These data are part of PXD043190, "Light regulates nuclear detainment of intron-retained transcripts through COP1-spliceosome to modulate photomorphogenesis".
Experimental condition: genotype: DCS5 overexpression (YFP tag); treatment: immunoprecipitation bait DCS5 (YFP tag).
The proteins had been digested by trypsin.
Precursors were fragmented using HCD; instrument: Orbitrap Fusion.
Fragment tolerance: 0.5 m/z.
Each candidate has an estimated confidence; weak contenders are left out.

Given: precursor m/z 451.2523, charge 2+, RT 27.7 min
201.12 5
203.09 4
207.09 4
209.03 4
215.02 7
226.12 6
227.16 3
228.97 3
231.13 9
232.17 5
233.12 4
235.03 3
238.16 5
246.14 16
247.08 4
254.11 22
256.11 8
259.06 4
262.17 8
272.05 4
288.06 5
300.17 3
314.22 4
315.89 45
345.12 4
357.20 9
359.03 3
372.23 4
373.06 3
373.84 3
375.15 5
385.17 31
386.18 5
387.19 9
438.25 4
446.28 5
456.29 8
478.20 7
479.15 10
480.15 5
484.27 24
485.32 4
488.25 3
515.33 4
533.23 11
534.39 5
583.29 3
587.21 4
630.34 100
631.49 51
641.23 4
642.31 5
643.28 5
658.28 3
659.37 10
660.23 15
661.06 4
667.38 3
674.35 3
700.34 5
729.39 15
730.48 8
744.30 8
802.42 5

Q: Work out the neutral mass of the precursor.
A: Computed: 900.490 Da. Method: (m/z − 1.00728) × 2.

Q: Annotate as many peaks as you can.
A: 246.14 y2+ +VK | 375.15 y3+ +E | 446.28 y4+ +A | 533.23 y5+ +S | 630.34 y6+ +P | 315.89 y6++ | 729.39 y7+ +V | 272.05 b3+ +ATV | 456.29 b5+ +PS | 357.20 y3-H2O+ | 515.33 y5-H2O+ | 254.11 b3-H2O+ | 438.25 b5-H2O+ | 534.39 y5+ isotope | 631.49 y6+ isotope | 730.48 y7+ isotope

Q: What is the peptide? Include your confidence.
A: ATVPSAEVK (confident, 99%)

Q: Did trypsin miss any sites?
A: It has none.

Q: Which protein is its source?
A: F27F5.22 (Q9MAJ5), residues 586 to 594 (not unique: other genes encoding it, 5).

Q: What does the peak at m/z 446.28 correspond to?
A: m/z: 446.28 | Ion: y4+ | Description: the last 4 residues (AEVK), charge 1+

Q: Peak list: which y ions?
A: y2, y3, y4, y5, y6 and y7.